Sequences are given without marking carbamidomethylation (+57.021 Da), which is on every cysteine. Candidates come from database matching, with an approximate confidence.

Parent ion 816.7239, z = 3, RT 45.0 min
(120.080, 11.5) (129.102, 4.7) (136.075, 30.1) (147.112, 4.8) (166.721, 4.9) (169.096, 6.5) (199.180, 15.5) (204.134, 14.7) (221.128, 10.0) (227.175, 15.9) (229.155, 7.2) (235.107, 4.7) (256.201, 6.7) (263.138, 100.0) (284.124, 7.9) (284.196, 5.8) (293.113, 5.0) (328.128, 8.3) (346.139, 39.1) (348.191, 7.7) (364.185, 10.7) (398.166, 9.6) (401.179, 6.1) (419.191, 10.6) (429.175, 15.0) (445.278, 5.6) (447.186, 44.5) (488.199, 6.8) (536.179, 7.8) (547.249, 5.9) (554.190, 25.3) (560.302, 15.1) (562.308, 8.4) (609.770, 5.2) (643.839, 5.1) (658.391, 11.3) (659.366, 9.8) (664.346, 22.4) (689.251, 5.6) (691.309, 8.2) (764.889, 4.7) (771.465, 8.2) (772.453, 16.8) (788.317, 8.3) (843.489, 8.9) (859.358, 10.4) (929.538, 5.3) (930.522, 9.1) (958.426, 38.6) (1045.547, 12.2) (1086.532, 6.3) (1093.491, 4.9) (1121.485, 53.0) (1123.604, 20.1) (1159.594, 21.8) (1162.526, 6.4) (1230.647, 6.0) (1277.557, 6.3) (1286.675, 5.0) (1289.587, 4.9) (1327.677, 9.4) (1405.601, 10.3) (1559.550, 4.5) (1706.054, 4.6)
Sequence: YESGDHVAVYPANDSALVN[+0.9840]QLGK, probability 95%
Bond coverage: 17 of 22 | From protein: NADPH--cytochrome P450 reductase (POR, P16435) | Location: 314-336 | Organism: Homo sapiens | Neutral mass: 2447.150 Da | Order not fixed by the main ion series: Y1-E2, S3-H6, Q20-L21
Fragment assignments:
(120.080, 11.5)(unassigned) (129.102, 4.7)(y1-18) (136.075, 30.1)(Imm-Y) (147.112, 4.8)(y1) (166.721, 4.9)(unassigned) (169.096, 6.5)(unassigned) (199.180, 15.5)(unassigned) (204.134, 14.7)(y2) (221.128, 10.0)(unassigned) (227.175, 15.9)(unassigned) (229.155, 7.2)(unassigned) (235.107, 4.7)(unassigned) (256.201, 6.7)(unassigned) (263.138, 100.0)(unassigned) (284.124, 7.9)(unassigned) (284.196, 5.8)(internal-ALV) (293.113, 5.0)(b2) (328.128, 8.3)(unassigned) (346.139, 39.1)(unassigned) (348.191, 7.7)(unassigned) (364.185, 10.7)(unassigned) (398.166, 9.6)(internal-PAND) (401.179, 6.1)(unassigned) (419.191, 10.6)(unassigned) (429.175, 15.0)(unassigned) (445.278, 5.6)(y4) (447.186, 44.5)(unassigned) (488.199, 6.8)(unassigned) (536.179, 7.8)(unassigned) (547.249, 5.9)(unassigned) (554.190, 25.3)(unassigned) (560.302, 15.1)(y5) (562.308, 8.4)(unassigned) (609.770, 5.2)(b11^2) (643.839, 5.1)(unassigned) (658.391, 11.3)(unassigned) (659.366, 9.8)(y6) (664.346, 22.4)(y13^2) (689.251, 5.6)(b6) (691.309, 8.2)(unassigned) (764.889, 4.7)(unassigned) (771.465, 8.2)(unassigned) (772.453, 16.8)(y7) (788.317, 8.3)(b7) (843.489, 8.9)(y8) (859.358, 10.4)(b8) (929.538, 5.3)(unassigned) (930.522, 9.1)(y9) (958.426, 38.6)(b9) (1045.547, 12.2)(y10) (1086.532, 6.3)(unassigned) (1093.491, 4.9)(a10) (1121.485, 53.0)(b10) (1123.604, 20.1)(unassigned) (1159.594, 21.8)(y11) (1162.526, 6.4)(unassigned) (1230.647, 6.0)(y12) (1277.557, 6.3)(unassigned) (1286.675, 5.0)(unassigned) (1289.587, 4.9)(b12) (1327.677, 9.4)(y13) (1405.601, 10.3)(unassigned) (1559.550, 4.5)(unassigned) (1706.054, 4.6)(unassigned)

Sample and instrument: The specimen is from Homo sapiens. Conditions of this sample: clinical group: histologically normal; time: adult; material: liver; extract: basic reversed-phase peptide fractionation; method: basic reversed-phase fractionation, LTQ Orbitrap Velos; fraction: 15. The protease here was trypsin. Fragmentation technique: HCD.